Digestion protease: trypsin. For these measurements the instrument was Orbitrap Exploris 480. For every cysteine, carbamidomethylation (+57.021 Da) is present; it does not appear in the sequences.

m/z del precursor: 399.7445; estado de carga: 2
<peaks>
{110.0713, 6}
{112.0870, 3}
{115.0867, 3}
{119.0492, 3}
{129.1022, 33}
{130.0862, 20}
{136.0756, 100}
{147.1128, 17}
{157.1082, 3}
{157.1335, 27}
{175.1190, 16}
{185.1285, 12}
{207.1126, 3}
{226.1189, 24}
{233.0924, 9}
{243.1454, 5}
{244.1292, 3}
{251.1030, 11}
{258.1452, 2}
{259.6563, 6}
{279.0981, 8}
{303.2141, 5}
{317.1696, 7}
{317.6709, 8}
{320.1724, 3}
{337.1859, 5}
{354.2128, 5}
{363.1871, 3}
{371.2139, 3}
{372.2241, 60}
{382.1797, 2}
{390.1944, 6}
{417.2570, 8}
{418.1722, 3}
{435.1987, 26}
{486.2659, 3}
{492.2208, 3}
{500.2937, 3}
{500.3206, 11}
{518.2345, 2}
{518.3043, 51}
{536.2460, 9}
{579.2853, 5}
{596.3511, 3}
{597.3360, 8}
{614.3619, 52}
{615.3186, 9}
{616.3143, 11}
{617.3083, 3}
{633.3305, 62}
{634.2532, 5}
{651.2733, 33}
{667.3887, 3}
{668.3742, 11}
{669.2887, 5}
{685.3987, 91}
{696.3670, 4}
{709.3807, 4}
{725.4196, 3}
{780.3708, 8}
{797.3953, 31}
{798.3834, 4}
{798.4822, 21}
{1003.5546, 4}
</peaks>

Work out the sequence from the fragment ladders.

Charge 2+ and m/z 399.7445 put the neutral mass of the precursor at 797.474 Da.

Reading the y ions from the C-terminus, with water plus a proton (19.018) as the start:
y1 147.1128: +128.0950 = K
y3 372.2241: +225.1113 = a gap consistent with P + Q
y4 500.3206: +128.0965 = K
y5 614.3619: +114.0413 = N
y6 685.3987: +71.0368 = A
Difference between MH+ and the last y ion: 113.08 = L/I

These singly charged ions give only part of the sequence: LANK[gap 225.1113]K. Read L as L or I.

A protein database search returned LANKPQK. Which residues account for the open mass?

The gap of 225.1113 is PQ, calculated 225.111.
Calculated mass 797.476 Da; observed 797.474 Da.

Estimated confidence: 99%
What each peak is:
mz,ion
129.1022,y1-H2O
130.0862,y1-NH3
147.1128,y1
157.1335,a2
185.1285,b2
258.1452,y2-NH3
354.2128,y3-H2O
372.2241,y3
500.3206,y4
597.3360,y5-NH3
614.3619,y5
668.3742,y6-NH3
685.3987,y6
798.4822,prec